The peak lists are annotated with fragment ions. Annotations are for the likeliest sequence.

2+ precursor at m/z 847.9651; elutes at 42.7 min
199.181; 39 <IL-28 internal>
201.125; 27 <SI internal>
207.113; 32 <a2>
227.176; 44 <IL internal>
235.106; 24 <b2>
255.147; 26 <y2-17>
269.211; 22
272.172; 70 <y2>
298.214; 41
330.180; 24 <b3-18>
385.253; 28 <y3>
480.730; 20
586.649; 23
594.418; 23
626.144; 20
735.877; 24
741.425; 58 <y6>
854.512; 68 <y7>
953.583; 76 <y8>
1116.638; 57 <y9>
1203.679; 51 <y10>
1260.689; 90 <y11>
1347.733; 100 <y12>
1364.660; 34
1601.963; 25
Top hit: FSISGSYVLDQILPR (almost certain, 99%)
Mods: none
Monoisotopic mass: 1693.9039 Da
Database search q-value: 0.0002

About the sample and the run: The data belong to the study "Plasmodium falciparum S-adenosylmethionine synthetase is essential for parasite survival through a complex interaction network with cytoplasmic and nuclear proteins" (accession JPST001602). The sample: organism: Plasmodium falciparum; strain: NF54; extract: streptavidin pull-down of biotinylated proteins; method: nanoLC-MS/MS Orbitrap Exploris 480 DDA positive mode. Digestion enzyme: trypsin. Spectra were acquired by HCD fragmentation.